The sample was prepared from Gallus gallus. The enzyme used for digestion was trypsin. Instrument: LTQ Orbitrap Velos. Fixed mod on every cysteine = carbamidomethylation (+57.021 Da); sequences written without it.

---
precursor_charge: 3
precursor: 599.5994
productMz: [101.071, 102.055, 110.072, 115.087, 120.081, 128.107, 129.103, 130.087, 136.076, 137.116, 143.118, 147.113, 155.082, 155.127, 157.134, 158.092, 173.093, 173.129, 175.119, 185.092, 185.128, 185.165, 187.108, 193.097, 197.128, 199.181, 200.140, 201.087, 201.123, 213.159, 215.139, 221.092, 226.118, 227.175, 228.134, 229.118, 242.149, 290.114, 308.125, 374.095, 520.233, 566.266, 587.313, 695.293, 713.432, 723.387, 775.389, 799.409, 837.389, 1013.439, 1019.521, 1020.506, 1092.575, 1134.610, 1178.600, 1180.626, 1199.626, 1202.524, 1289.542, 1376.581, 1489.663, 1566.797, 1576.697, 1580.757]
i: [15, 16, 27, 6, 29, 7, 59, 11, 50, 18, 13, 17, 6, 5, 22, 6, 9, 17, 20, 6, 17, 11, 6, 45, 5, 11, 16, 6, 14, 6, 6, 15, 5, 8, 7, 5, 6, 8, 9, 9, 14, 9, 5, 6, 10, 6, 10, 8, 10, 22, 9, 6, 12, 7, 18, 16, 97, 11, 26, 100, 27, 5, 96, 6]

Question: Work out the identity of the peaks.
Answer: 136.076 = imm. Y, 158.092 = y1-NH3, 173.129 = int(SL-CO), 175.119 = y1, 193.097 = a2, 201.123 = int(SL), 221.092 = b2, 290.114 = b3-H2O, 308.125 = b3, 520.233 = y10++, 566.266 = y6, 837.389 = y8, 1202.524 = y11, 1289.542 = y12, 1376.581 = y13, 1489.663 = y14, 1576.697 = y15

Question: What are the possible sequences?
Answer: GYSLSSYSDRDGYGGGR
Est. probability: 0.99

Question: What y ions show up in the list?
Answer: y1, y6, y8, y10, y11, y12, y13, y14 and y15.

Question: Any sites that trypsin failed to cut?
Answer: 1 skipped, after R10.

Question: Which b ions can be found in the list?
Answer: b2 and b3.